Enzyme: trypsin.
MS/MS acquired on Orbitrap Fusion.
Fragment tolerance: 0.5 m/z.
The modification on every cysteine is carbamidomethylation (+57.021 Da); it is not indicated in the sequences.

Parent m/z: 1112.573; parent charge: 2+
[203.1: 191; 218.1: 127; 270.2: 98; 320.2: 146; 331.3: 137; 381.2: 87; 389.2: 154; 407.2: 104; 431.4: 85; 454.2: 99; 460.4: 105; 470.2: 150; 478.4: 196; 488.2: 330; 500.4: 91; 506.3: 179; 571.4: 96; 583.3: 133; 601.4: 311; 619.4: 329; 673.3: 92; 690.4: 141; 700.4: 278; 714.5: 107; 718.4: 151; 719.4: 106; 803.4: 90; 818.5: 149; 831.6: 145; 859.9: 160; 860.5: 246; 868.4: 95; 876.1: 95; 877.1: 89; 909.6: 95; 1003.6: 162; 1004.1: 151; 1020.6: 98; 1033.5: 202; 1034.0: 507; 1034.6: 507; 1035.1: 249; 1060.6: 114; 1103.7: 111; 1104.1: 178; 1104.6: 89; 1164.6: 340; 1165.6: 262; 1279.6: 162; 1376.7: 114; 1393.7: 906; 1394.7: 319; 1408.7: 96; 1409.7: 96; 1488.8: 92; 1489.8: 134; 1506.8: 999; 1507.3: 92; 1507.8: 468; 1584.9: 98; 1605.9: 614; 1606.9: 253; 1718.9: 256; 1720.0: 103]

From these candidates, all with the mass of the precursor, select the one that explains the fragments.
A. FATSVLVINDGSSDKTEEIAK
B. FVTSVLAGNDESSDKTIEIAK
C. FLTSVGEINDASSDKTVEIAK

Answer: A
Matching the b and y ions to the spectrum gives 24 for A, 6 for B and 4 for C.

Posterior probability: 0.99
Assignments: [(1506.8, "y14"), (1393.7, "y13"), (1605.9, "y15"), (1164.6, "y11"), (488.2, "b5-H2O"), (619.4, "b6"), (1394.7, "y13 isotope"), (601.4, "b6-H2O"), (700.4, "b7-H2O"), (1165.6, "y11 isotope"), (1718.9, "y16"), (1606.9, "y15 isotope"), (478.4, "a5"), (506.3, "b5"), (1003.6, "y9-NH3 or y19²⁺"), (1279.6, "y12"), (859.9, "y16²⁺"), (389.2, "b4-H2O"), (718.4, "b7"), (818.5, "y7"), (320.2, "b3"), (831.6, "b8"), (690.4, "y6"), (331.3, "y3"), (218.1, "y2"), (1060.6, "b10"), (1103.7, "p-H2O²⁺"), (460.4, "y4"), (407.2, "b4"), (1720.0, "y16 isotope"), (1020.6, "y9"), (571.4, "y5-H2O"), (909.6, "y17²⁺"), (673.3, "y6-NH3"), (1488.8, "y14-H2O"), (803.4, "y15²⁺ or a8")]